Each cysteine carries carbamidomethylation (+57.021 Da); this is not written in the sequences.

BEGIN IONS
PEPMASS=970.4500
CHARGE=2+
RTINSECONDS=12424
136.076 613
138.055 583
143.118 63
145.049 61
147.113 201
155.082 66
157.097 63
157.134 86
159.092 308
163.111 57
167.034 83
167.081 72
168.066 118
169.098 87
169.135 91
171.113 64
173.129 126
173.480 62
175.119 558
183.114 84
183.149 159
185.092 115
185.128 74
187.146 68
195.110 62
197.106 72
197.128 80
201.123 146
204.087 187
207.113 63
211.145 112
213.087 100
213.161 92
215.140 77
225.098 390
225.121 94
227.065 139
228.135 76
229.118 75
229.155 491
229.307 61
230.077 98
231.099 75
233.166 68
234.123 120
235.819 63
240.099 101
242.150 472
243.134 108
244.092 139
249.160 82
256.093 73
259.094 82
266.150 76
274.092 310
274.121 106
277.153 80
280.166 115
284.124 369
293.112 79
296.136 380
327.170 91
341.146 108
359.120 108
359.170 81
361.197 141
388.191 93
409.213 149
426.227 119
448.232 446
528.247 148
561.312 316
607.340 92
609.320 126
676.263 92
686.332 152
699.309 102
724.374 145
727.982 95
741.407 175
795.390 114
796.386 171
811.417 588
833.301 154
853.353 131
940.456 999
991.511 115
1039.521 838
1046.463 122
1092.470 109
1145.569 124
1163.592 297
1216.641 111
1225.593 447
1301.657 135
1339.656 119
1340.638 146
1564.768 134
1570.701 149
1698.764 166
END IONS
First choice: LQQDDN[Deamidated]WVESYLSWR
Confidence in the match: fairly high, 95%
Chemical formula: C87H122N22O29 | Protein: Motile sperm domain-containing protein 2 (MOSPD2, Q8NHP6) | Position in protein: 40-54 | Measured neutral mass: 1938.885 Da
Annotation:
136.076 → immonium Y
159.092 → immonium W
175.119 → y_1
225.121 → b_2-NH3
242.150 → b_2
359.120 → internal QDD
361.197 → y_2
448.232 → y_3
561.312 → y_4
724.374 → y_5
811.417 → y_6
940.456 → y_7
1039.521 → y_8
1225.593 → y_9
1340.638 → y_10
1570.701 → y_12
1698.764 → y_13

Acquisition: Organism(s): Homo sapiens. Sample details: material: colon mucosa biopsy (sigmoid); clinical group: ulcerative colitis (non-inflamed tissue); method: nanoLC C18, Q Exactive Plus, positive DDA, label-free. For digestion, trypsin was used. Tandem mass spectra were obtained by HCD.